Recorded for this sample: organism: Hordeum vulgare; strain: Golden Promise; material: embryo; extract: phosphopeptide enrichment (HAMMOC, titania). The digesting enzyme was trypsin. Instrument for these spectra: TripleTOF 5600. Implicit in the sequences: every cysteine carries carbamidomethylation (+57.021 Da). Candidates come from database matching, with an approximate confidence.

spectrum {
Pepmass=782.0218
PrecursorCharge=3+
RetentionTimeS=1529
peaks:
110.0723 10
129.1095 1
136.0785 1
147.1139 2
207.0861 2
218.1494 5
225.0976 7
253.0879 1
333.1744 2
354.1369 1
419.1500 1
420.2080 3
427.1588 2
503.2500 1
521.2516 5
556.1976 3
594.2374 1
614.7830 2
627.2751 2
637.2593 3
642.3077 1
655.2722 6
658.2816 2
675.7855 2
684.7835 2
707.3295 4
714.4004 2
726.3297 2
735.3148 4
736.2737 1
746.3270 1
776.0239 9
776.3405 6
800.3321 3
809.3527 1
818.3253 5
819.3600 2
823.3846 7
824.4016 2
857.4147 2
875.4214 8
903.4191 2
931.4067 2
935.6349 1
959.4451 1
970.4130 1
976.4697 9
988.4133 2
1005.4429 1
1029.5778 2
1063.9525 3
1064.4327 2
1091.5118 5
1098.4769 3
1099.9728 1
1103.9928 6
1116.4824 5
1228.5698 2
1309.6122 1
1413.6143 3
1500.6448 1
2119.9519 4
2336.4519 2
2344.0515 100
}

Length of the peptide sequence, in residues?
A total of 21 residues.

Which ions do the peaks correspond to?
- precursor, 2344.0515
- H immonium, 110.0723
- y9, 976.4697
- precursor-H2O 3+, 776.0239
- y8, 875.4214
- b2, 225.0976
- b6, 655.2722
- y20 2+, 1103.9928
- precursor-NH3 3+, 776.3405
- b7, 818.3253
- y2, 218.1494
- b10, 1116.4824
- y10, 1091.5118
- y5, 521.2516
- y6, 707.3295
- y19, 2119.9519
- b13 2+, 735.3148
- y4, 420.2080
- b7-H2O, 800.3321
- y13, 1413.6143
- b6-H2O, 637.2593
- b5, 556.1976
- b19 2+, 1063.9525
- b10-H2O, 1098.4769
- b12 2+, 684.7835
- y11 2+, 614.7830
- y8-H2O, 857.4147
- b8, 931.4067
- y11, 1228.5698
- b2-H2O, 207.0861
- internal PAWTSD, 658.2816
- y3, 333.1744
- a8, 903.4191
- b11 2+, 627.2751
- b15 2+, 819.3600
- b4, 427.1588
- y1, 147.1139
- b12-H2O 2+, 675.7855
- y5-H2O, 503.2500
- y17 2+, 959.4451
- b9-H2O, 970.4130
- Y immonium, 136.0785
- internal HDT, 354.1369

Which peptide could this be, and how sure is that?
HSSDEVYLGQHDTPAWTSDAK
Posterior probability: 99%

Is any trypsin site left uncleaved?
Zero.

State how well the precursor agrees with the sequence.
Calculated m/z: 782.0207; error: +1.4 ppm.